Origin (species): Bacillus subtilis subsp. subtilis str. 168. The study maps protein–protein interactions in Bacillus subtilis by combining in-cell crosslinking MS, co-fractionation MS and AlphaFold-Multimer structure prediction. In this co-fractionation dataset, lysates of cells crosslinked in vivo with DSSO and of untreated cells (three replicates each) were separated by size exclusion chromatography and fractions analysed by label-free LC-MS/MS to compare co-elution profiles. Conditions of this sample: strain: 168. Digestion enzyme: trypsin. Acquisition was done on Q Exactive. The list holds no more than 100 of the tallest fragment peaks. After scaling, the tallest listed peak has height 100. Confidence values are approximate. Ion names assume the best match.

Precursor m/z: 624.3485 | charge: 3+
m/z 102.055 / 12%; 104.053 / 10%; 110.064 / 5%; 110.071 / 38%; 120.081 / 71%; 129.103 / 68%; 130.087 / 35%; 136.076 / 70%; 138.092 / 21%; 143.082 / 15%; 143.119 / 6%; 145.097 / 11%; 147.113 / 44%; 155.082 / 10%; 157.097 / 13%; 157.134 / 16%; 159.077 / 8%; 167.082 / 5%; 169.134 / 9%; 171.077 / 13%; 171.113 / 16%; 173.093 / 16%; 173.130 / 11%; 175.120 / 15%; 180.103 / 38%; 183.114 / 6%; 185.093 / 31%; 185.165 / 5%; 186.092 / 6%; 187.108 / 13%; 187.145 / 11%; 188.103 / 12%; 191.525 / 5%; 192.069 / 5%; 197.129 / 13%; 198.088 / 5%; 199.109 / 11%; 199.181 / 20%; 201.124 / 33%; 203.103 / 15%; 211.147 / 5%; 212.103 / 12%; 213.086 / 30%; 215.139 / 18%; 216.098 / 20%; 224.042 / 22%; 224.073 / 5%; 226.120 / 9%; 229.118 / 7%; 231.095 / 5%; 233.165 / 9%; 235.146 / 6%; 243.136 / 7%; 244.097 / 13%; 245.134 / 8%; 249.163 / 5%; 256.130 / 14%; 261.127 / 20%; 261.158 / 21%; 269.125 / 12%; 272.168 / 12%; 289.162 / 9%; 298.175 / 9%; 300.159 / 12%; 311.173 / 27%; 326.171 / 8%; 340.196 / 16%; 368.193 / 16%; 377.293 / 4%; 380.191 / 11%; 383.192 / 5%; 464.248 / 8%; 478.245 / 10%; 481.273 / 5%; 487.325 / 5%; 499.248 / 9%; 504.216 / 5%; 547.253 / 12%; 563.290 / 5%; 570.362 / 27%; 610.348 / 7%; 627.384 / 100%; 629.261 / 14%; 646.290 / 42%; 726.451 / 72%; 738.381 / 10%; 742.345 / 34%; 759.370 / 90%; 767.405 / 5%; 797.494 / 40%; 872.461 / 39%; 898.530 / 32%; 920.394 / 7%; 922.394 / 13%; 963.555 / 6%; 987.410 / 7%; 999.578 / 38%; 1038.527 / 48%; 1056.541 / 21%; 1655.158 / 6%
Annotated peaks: y1 +K = 147.113, y5 = 570.362, y6 +G = 627.384, y7 +V = 726.451, y8 +A = 797.494, y9 +T = 898.530, y10 +T = 999.578, b2 +LM[Oxidation] = 261.127, b4 +NE = 504.216, b6 +AA = 646.290, b7 +L = 759.370, b8 +I = 872.461, y1-18 = 129.103, y1-17 = 130.087, y6-17 = 610.348, b2-64 = 197.129, b3-64 = 311.173, b6-17 = 629.261, b7-17 = 742.345, b10-18 = 1056.541, internal-GPN = 269.125, internal-VGPN = 368.193, imm E = 102.055, imm M = 104.053
Best candidate: LM[Oxidation]NEAALITTAVGPNVLK 99%
Error: +0.2 ppm
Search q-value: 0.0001
Protein: Mannitol-1-phosphate 5-dehydrogenase (mtlD, P42957)
Position in protein: 78-95
Species: Bacillus subtilis
Observed mass: 1870.024 Da